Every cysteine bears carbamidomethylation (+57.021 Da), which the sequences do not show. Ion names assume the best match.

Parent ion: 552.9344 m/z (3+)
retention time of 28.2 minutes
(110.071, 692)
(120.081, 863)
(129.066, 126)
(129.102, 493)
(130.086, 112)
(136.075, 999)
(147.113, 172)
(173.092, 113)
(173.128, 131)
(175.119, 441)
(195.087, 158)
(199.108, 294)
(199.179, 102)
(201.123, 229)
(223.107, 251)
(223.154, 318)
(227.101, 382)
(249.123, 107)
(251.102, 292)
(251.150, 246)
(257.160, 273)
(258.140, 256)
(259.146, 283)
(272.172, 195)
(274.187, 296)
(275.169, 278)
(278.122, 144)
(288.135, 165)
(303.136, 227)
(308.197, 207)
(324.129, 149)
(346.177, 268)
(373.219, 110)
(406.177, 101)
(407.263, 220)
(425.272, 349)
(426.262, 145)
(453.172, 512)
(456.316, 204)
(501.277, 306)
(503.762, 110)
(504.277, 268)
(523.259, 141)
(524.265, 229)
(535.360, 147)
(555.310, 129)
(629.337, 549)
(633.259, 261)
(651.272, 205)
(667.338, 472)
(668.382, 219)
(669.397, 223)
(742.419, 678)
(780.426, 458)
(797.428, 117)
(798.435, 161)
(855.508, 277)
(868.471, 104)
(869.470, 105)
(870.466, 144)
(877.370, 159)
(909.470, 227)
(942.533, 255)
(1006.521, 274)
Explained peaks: 175.119 -> y1+ | 274.187 -> y2+ | 504.277 -> y4+ | 667.338 -> y5+ | 780.426 -> y6+ | 909.470 -> y7+ | 1006.521 -> y8+ | 503.762 -> y8++ | 195.087 -> b2+ | 324.129 -> b3+ | 453.172 -> b4+ | 651.272 -> b6+ | 877.370 -> b8+ | 257.160 -> y2-NH3+ | 633.259 -> b6-H2O+ | 110.071 -> imm H | 136.075 -> imm Y
Possible peptides:
* HGEEPTPELYTEVR - firm, 99%
Mods: none
Chemical formula: C72H109N19O26
Precursor error: +1.4 ppm
Backbone bonds with an ion: 10 of 13
Peptide ends: one end was not made by the enzyme
Residues whose order the peaks leave open: H1-G2, P5-T6, T11-E12

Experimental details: Protein cleavage by trypsin. The measurements used Q Exactive as the mass spectrometer and HCD for fragmentation.